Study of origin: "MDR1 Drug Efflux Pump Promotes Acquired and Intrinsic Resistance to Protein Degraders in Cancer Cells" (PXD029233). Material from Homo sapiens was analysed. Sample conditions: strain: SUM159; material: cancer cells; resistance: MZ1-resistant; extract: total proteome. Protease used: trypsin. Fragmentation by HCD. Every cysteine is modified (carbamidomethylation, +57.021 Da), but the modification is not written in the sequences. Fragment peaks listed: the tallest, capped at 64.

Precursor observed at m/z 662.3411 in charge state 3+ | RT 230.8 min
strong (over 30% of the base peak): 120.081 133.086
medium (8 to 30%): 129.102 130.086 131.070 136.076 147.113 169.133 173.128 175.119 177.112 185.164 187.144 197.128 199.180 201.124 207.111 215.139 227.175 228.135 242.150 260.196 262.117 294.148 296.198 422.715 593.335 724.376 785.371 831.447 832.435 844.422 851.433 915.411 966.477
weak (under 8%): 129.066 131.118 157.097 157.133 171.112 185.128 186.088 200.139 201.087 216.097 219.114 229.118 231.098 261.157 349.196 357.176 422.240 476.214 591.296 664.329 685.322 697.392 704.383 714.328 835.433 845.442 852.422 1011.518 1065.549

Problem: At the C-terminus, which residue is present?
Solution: Lysine, symbol K.

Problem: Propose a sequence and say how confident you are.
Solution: IQDVLQM[Oxidation]LLTEYLDM[Oxidation]K
Assignment confidence: 99%

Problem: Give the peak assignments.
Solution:
129.102 y1-H2O
130.086 y1-NH3
136.076 imm. Y
147.113 y1
242.150 b2
294.148 y2
357.176 b3
685.322 y5
697.392 b6
844.422 b7
915.411 y7

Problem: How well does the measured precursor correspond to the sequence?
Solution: Theoretical m/z = 662.3372, thus error = +5.9 ppm.

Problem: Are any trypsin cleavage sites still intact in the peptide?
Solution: The peptide contains none.

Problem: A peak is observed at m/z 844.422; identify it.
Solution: m/z 844.422 is assigned as b7, that is, the first 7 residues (IQDVLQM), charge 1+.